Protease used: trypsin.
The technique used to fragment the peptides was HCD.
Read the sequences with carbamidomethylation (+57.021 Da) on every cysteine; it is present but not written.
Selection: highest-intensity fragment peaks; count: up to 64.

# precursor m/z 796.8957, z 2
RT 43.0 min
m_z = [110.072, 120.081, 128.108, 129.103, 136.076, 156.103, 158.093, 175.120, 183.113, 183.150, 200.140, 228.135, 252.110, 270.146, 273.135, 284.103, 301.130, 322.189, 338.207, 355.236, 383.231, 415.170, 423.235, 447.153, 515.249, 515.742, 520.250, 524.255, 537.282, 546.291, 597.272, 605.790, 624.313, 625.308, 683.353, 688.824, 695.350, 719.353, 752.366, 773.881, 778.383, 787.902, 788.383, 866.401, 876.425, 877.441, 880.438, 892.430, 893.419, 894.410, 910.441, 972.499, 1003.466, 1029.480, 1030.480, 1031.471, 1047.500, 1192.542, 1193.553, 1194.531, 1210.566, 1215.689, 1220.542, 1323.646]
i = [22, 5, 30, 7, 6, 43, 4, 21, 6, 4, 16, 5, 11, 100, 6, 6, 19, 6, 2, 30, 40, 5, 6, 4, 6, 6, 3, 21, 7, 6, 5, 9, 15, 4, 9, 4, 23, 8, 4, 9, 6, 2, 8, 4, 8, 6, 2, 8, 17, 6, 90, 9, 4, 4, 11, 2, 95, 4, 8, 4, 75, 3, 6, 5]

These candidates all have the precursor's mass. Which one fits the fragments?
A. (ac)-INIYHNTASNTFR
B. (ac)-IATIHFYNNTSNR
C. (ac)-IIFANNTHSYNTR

A, which is (ac)-INIYHNTASNTFR. The counts of b and y ions that match are 18 for A, 3 for B and 3 for C.

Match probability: 0.99
Interpreted peaks:
175.120,y1
322.189,y2
423.235,y3
537.282,y4
624.313,y5
695.350,y6
910.441,y8
1047.500,y9
524.255,y9²⁺
1210.566,y10
605.790,y10²⁺
1323.646,y11
719.353,y12²⁺
156.103,b1
270.146,b2
383.231,b3
546.291,b4
683.353,b5
158.093,y1-NH3
520.250,y4-NH3
778.383,y7-H2O
892.430,y8-H2O
893.419,y8-NH3
1030.480,y9-NH3
515.249,y9-H2O²⁺
515.742,y9-NH3²⁺
597.272,y10-NH3²⁺
880.438,b7-H2O
128.108,a1
355.236,a3
788.383,parent-NH3²⁺
200.140,internal-NI-CO
228.135,internal-NI
252.110,internal-HN
273.135,internal-YH-CO
301.130,internal-YH
110.072,immonium H
120.081,immonium F
136.076,immonium Y